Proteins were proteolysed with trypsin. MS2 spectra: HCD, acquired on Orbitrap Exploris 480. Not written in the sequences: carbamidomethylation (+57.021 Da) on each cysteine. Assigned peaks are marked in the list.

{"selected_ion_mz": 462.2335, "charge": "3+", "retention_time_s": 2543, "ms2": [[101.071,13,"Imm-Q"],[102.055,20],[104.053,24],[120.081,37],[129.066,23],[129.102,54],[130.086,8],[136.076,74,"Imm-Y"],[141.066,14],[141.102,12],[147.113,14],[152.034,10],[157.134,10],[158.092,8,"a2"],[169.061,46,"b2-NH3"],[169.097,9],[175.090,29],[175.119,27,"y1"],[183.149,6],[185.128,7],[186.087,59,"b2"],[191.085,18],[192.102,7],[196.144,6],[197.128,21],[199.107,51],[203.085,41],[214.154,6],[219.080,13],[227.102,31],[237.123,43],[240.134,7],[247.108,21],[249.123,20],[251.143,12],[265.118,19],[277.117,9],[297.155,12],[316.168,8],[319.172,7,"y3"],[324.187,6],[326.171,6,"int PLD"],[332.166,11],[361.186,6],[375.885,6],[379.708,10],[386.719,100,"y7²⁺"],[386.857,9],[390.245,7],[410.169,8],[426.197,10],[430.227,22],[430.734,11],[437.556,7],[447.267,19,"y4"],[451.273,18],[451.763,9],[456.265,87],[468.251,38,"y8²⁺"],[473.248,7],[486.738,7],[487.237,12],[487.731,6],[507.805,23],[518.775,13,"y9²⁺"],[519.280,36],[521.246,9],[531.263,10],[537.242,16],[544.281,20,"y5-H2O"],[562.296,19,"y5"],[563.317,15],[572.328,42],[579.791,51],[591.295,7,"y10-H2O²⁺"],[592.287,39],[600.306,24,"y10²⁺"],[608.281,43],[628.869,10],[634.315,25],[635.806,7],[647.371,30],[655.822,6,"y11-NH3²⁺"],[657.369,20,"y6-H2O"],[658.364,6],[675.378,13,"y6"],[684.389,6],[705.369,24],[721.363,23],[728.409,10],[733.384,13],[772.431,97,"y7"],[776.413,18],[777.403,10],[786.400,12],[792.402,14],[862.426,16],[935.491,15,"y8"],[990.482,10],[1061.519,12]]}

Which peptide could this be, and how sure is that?
GQYTYPLDKGSR
Match confidence: near certain, 99%
Probable co-eluting peptide: M[+15.9949]AIANTMR/2 at m/z 462.23, with 219.080 (b2); 332.166 (b3); 521.246 (y4); 592.287 (y5); 705.369 (y6); 776.413 (y7)